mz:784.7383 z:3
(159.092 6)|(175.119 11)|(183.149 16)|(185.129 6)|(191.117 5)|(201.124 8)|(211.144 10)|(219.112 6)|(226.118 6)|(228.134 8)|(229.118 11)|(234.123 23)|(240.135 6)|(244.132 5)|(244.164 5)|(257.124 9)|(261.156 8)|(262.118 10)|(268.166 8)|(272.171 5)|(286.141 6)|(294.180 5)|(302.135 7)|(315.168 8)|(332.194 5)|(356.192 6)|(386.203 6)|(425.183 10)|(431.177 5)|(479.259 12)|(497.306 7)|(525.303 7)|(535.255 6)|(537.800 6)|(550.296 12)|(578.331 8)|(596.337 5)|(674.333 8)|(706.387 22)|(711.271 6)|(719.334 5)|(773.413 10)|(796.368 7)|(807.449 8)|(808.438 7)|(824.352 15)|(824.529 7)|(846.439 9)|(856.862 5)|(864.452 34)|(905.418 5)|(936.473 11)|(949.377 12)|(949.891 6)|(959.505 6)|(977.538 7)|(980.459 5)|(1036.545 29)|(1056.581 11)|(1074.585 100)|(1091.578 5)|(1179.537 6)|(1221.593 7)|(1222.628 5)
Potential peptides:
1) NFYGGN(+0.98)GIVGAQVPLGTGVAFANK - 95%
Modifications: deamidation on N6
Formula: C107H162N28O32
Theoretical neutral mass: 2351.1910 Da
Precursor mass error: +0.9 ppm
Matched intensity: 65%
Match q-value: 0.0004
Precursor neutral mass: 2351.193 Da
Residues whose order the peaks leave open: N1-F2, G4-G7, V9-G10, A11-Q12, G18-V19, N23-K24
Peak annotations:
(159.092 6) unassigned|(175.119 11) unassigned|(183.149 16) int. PL-CO|(185.129 6) unassigned|(191.117 5) int. AF-CO|(201.124 8) unassigned|(211.144 10) int. PL|(219.112 6) int. AF|(226.118 6) unassigned|(228.134 8) int. QV|(229.118 11) unassigned|(234.123 23) a2|(240.135 6) y4 2+|(244.132 5) y2-NH3|(244.164 5) unassigned|(257.124 9) int. GAQ|(261.156 8) y2|(262.118 10) b2|(268.166 8) int. PLG|(272.171 5) unassigned|(286.141 6) int. N(+0.98)GI|(294.180 5) unassigned|(302.135 7) unassigned|(315.168 8) y3-NH3|(332.194 5) y3|(356.192 6) int. VGAQ|(386.203 6) unassigned|(425.183 10) b3|(431.177 5) unassigned|(479.259 12) y4|(497.306 7) unassigned|(525.303 7) int. PLGTGV|(535.255 6) unassigned|(537.800 6) y11 2+|(550.296 12) y5|(578.331 8) y12-H2O 2+|(596.337 5) unassigned|(674.333 8) unassigned|(706.387 22) y7|(711.271 6) b7|(719.334 5) unassigned|(773.413 10) unassigned|(796.368 7) unassigned|(807.449 8) y8|(808.438 7) unassigned|(824.352 15) b8|(824.529 7) unassigned|(846.439 9) y9-H2O|(856.862 5) unassigned|(864.452 34) y9|(905.418 5) b9-H2O|(936.473 11) unassigned|(949.377 12) unassigned|(949.891 6) unassigned|(959.505 6) unassigned|(977.538 7) y10|(980.459 5) b10|(1036.545 29) unassigned|(1056.581 11) y11-H2O|(1074.585 100) y11|(1091.578 5) unassigned|(1179.537 6) b12|(1221.593 7) unassigned|(1222.628 5) unassigned

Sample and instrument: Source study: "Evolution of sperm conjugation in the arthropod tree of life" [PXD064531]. Sample conditions: organism: Cuerna striata; material: spermatostyles (pooled from several males); extract: SDS-PAGE gel slice, in-gel tryptic digest; fraction: gel slice 2. enzyme=trypsin. Instrument: Orbitrap Fusion Lumos.